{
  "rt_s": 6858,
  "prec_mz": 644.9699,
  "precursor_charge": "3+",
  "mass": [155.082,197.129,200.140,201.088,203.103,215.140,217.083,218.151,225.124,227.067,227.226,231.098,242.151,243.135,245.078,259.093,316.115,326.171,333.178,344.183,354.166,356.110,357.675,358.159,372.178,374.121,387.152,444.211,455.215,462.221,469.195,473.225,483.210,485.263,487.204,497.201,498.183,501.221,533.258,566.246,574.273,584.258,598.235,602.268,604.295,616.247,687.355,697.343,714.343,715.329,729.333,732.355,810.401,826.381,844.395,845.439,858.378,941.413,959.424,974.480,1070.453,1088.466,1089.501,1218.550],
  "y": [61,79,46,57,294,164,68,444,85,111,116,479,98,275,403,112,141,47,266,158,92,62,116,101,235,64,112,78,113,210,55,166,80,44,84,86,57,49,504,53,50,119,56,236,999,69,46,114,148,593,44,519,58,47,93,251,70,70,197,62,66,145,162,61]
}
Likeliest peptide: TQ[Deamidated]LEELEDELQAAEDAK
Conf.: firm
Other possibilities: none found
Modified residues: deamidation on Q2; Chemical formula: C80H129N19O36; Bond coverage: 14 of 16; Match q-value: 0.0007; Protein's organism: Danio rerio
Explained peaks: [(200.140, "y2-H2O"), (201.088, "internal AE"), (203.103, "a2"), (215.140, "internal Q[Deamidated]L-CO"), (217.083, "internal ED-CO"), (218.151, "y2"), (227.067, "internal ED-H2O"), (231.098, "b2"), (242.151, "internal LQ"), (243.135, "internal Q[Deamidated]L"), (245.078, "internal ED"), (259.093, "internal EE"), (316.115, "internal AED"), (326.171, "b3-H2O"), (333.178, "y3"), (344.183, "b3"), (354.166, "internal Q[Deamidated]LE-H2O"), (356.110, "internal EDE-H2O"), (357.675, "y7-H2O 2+"), (372.178, "internal Q[Deamidated]LE"), (374.121, "internal EDE"), (387.152, "internal AAED"), (444.211, "y4-H2O"), (455.215, "b4-H2O"), (462.221, "y4"), (473.225, "b4"), (485.263, "internal LEEL"), (487.204, "internal ELED"), (501.221, "internal Q[Deamidated]LEE"), (533.258, "y5"), (574.273, "a5"), (584.258, "b5-H2O"), (602.268, "b5"), (604.295, "y6"), (697.343, "b6-H2O"), (714.343, "y7-H2O"), (715.329, "y7-NH3"), (732.355, "y7"), (826.381, "b7-H2O"), (844.395, "b7"), (845.439, "y8"), (941.413, "b8-H2O"), (959.424, "b8"), (974.480, "y9"), (1070.453, "b9-H2O"), (1088.466, "b9"), (1089.501, "y10"), (1218.550, "y11")]

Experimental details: The sample was prepared from Danio rerio. Proteolysis: trypsin. Note that fragmentation was by HCD.